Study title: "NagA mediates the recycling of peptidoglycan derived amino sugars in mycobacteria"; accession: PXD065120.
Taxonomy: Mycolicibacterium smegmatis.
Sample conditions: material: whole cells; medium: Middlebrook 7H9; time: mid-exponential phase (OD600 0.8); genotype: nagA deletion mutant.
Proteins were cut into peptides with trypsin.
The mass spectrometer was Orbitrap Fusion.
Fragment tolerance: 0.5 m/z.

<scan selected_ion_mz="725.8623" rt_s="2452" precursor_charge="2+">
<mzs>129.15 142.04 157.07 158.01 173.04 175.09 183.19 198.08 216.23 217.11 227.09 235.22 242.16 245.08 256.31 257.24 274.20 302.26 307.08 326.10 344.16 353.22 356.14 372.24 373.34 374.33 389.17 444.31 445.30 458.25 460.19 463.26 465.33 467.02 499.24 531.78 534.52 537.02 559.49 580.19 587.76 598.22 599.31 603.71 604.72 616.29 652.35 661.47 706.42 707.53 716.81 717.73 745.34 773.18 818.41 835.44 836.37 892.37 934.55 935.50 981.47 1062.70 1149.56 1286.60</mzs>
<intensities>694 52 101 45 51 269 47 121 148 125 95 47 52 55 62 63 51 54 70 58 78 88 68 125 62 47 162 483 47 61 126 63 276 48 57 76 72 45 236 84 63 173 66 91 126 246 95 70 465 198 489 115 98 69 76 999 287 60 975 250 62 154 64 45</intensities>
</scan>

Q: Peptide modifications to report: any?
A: Modifications to report: none.

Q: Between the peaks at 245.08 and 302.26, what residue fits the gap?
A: Peak-to-peak difference 57.18; matches glycine (G), residue mass 57.02.

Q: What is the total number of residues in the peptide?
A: Peptide length = 13 residues.

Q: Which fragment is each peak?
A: 175.09 = y1+ | 444.31 = y4+ | 559.49 = y5+ | 706.42 = y6+ | 835.44 = y7+ | 934.55 = y8+ | 1062.70 = y9+ | 531.78 = y9++ | 603.71 = y11++ | 661.47 = y12++ | 245.08 = b2+ | 302.26 = b3+ | 389.17 = b4+ | 616.29 = b6+ | 745.34 = b7+ | 892.37 = b8+ | 157.07 = y1-H2O+ | 257.24 = y2-NH3+ | 818.41 = y7-NH3+ | 652.35 = y12-H2O++ | 227.09 = b2-H2O+ | 499.24 = b5-H2O+ | 598.22 = b6-H2O+ | 716.81 = precursor-H2O++ | 445.30 = y4+ 13C | 707.53 = y6+ 13C | 836.37 = y7+ 13C | 935.50 = y8+ 13C

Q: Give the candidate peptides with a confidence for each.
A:
1. EDGSKVEFDAVVR, 0.99

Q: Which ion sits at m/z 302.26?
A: m/z 302.26 is b3+: the first 3 residues (EDG), charge 1+.